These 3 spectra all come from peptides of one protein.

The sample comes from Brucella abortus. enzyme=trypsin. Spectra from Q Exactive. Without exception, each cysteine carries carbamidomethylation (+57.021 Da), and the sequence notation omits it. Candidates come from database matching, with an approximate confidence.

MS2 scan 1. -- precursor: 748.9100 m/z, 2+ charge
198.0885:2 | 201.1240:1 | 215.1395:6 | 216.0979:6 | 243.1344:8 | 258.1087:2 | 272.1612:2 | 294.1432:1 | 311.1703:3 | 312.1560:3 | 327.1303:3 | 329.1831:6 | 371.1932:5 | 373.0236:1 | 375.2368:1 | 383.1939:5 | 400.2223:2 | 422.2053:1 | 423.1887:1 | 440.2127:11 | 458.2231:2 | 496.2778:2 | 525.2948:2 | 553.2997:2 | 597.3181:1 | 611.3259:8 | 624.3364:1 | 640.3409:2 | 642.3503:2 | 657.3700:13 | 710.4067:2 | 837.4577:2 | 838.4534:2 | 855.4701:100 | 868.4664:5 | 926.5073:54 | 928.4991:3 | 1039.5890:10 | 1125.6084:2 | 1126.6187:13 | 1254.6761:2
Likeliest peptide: LEQSLAPTPGQSIR - almost certain, 99%
Peak labels:
198.0885:2 (internal-QS-H2O) | 201.1240:1 (internal-SL) | 215.1395:6 (a2) | 216.0979:6 (internal-QS) | 243.1344:8 (b2) | 258.1087:2 (internal-EQ) | 272.1612:2 (internal-SLA) | 294.1432:1 (?) | 311.1703:3 (internal-QSL-H2O) | 312.1560:3 (?) | 327.1303:3 (?) | 329.1831:6 (internal-QSL) | 371.1932:5 (b3) | 373.0236:1 (?) | 375.2368:1 (y3) | 383.1939:5 (?) | 400.2223:2 (internal-QSLA) | 422.2053:1 (?) | 423.1887:1 (?) | 440.2127:11 (b4-H2O) | 458.2231:2 (b4) | 496.2778:2 (?) | 525.2948:2 (?) | 553.2997:2 (b5-H2O) | 597.3181:1 (?) | 611.3259:8 (?) | 624.3364:1 (b6-H2O) | 640.3409:2 (y6-NH3) | 642.3503:2 (b6) | 657.3700:13 (y6) | 710.4067:2 (?) | 837.4577:2 (y8-H2O) | 838.4534:2 (y8-NH3) | 855.4701:100 (y8) | 868.4664:5 (?) | 926.5073:54 (y9) | 928.4991:3 (?) | 1039.5890:10 (y10) | 1125.6084:2 (?) | 1126.6187:13 (y11) | 1254.6761:2 (y12)

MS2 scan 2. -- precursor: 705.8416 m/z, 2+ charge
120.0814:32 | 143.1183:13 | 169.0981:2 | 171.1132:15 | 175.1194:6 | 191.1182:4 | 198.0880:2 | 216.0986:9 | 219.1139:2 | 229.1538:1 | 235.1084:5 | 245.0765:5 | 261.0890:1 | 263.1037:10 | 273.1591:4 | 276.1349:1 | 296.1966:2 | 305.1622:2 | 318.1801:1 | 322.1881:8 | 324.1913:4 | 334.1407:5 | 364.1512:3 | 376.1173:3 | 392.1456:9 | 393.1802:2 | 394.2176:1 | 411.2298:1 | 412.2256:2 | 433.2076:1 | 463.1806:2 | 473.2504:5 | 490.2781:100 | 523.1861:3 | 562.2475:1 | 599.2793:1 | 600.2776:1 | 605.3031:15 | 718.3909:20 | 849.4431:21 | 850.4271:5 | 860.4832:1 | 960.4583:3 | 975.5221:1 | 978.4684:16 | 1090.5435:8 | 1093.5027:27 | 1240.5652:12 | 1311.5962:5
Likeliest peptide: VAFDEMLDPAFR - almost certain, 99%
Peak labels:
120.0814:32 (Imm-F) | 143.1183:13 (a2) | 169.0981:2 (internal-PA) | 171.1132:15 (b2) | 175.1194:6 (y1) | 191.1182:4 (internal-AF-CO) | 198.0880:2 (?) | 216.0986:9 (?) | 219.1139:2 (internal-AF) | 229.1538:1 (?) | 235.1084:5 (internal-FD-CO) | 245.0765:5 (internal-DE) | 261.0890:1 (internal-EM) | 263.1037:10 (internal-FD) | 273.1591:4 (?) | 276.1349:1 (?) | 296.1966:2 (?) | 305.1622:2 (y2-NH3) | 318.1801:1 (b3) | 322.1881:8 (y2) | 324.1913:4 (?) | 334.1407:5 (internal-AFD) | 364.1512:3 (?) | 376.1173:3 (internal-DEM) | 392.1456:9 (internal-FDE) | 393.1802:2 (?) | 394.2176:1 (?) | 411.2298:1 (?) | 412.2256:2 (?) | 433.2076:1 (b4) | 463.1806:2 (internal-AFDE) | 473.2504:5 (y4-NH3) | 490.2781:100 (y4) | 523.1861:3 (internal-FDEM) | 562.2475:1 (b5) | 599.2793:1 (?) | 600.2776:1 (?) | 605.3031:15 (y5) | 718.3909:20 (y6) | 849.4431:21 (y7) | 850.4271:5 (?) | 860.4832:1 (?) | 960.4583:3 (y8-H2O) | 975.5221:1 (?) | 978.4684:16 (y8) | 1090.5435:8 (?) | 1093.5027:27 (y9) | 1240.5652:12 (y10) | 1311.5962:5 (y11)

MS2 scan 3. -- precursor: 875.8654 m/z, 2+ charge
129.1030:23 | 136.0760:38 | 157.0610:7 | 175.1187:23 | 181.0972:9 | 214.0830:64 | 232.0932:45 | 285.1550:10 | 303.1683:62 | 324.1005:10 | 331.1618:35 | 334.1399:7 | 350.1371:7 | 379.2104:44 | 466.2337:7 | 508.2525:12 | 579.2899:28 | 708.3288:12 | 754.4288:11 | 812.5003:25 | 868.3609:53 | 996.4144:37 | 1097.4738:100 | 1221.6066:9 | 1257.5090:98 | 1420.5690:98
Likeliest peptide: SSGVYCTQCEAEGFR - almost certain, 99%
Peak labels:
129.1030:23 (?) | 136.0760:38 (Imm-Y) | 157.0610:7 (b2-H2O) | 175.1187:23 (y1) | 181.0972:9 (?) | 214.0830:64 (b3-H2O) | 232.0932:45 (b3) | 285.1550:10 (?) | 303.1683:62 (a4) | 324.1005:10 (internal-YC) | 331.1618:35 (b4) | 334.1399:7 (internal-EGF) | 350.1371:7 (?) | 379.2104:44 (y3) | 466.2337:7 (?) | 508.2525:12 (y4) | 579.2899:28 (y5) | 708.3288:12 (y6) | 754.4288:11 (?) | 812.5003:25 (?) | 868.3609:53 (y7) | 996.4144:37 (y8) | 1097.4738:100 (y9) | 1221.6066:9 (?) | 1257.5090:98 (y10) | 1420.5690:98 (y11)

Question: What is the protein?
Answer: Aminopeptidase N (pepN, Q57EC3).

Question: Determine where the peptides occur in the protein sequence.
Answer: SSGVYCTQCEAEGFR (119-133), LEQSLAPTPGQSIR (474-487), VAFDEMLDPAFR (613-624).

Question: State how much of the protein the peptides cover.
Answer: 41 of 883 residues; coverage 5%.